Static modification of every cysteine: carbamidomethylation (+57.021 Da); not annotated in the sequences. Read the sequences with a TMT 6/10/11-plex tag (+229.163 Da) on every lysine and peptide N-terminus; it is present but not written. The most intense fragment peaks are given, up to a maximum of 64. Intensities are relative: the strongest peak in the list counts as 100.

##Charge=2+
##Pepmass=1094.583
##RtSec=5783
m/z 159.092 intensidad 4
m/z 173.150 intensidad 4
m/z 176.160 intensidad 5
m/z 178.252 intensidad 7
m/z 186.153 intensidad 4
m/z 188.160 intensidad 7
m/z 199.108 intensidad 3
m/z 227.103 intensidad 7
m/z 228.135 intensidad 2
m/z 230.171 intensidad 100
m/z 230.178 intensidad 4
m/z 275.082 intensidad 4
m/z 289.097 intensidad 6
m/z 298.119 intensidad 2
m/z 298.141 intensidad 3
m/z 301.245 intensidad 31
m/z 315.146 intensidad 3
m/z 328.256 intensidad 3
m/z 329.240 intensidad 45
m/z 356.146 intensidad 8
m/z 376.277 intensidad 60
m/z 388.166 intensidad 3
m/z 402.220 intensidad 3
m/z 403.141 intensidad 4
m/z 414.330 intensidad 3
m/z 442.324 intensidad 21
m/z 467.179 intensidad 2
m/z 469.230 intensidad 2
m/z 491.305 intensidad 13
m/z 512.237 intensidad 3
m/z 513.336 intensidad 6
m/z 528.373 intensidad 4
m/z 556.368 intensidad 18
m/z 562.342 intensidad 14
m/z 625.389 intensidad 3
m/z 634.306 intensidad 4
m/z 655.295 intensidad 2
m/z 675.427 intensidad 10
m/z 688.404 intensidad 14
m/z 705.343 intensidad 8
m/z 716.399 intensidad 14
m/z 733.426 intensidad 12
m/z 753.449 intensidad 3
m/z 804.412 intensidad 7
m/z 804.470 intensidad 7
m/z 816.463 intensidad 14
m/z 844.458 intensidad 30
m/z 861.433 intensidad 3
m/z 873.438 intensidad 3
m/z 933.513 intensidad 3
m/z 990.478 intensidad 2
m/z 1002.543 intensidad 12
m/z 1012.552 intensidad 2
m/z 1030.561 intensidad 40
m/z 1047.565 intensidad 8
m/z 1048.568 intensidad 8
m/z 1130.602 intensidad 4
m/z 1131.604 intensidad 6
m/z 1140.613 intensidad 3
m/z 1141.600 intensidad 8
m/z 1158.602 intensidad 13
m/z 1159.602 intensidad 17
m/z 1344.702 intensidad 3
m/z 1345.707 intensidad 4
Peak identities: 230.171 cleaved tag, 376.277 y1, 329.240 b1, 1030.561 y7, 301.245 a1, 844.458 b5, 442.324 b2, 556.368 b3, 1159.602 b7 13C, 562.342 y3, 688.404 a4, 816.463 a5, 716.399 b4, 1158.602 b7, 491.305 y2, 675.427 y4, 356.146 int(PEE), 1141.600 y8-NH3, 227.103 int(PE), 804.470 y5, 289.097 int(CQ), 403.141 int(NCQ), 1130.602 a7, 159.092 immonium W, 528.373 a3, 1345.707 y9 13C, 275.082 int(NC), 1140.613 y8-H2O, 933.513 y6, 414.330 a2, 315.146 int(QW), 199.108 int(PE-CO), 388.166 int(LNC), 1344.702 y9, 469.230 int(PEEL), 228.135 int(LN), 655.295 int(PEELAD), 1012.552 y7-H2O
Rank 1: VLNCQWQPEELADK
Confidence: 99%
Competing matches: none close
Cleavages seen: 12 of 13 | Taxon: Desulfitobacterium hafniense | Observed mass: 2187.151 Da | Peptide ends: one end was not made by the enzyme | Order taken from the database: W6-Q7

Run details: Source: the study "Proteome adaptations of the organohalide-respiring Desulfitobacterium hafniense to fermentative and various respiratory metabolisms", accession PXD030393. Sample origin: Desulfitobacterium hafniense DCB-2. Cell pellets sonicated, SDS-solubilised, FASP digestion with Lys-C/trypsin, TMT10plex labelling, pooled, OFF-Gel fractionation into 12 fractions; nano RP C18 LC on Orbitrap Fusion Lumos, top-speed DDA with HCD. Sample conditions: strain: DCB-2; material: cells; extract: OFF-Gel peptide fraction; fraction: 01. The peptides result from digestion with trypsin. Precursors were fragmented using HCD; instrument: Orbitrap Fusion Lumos.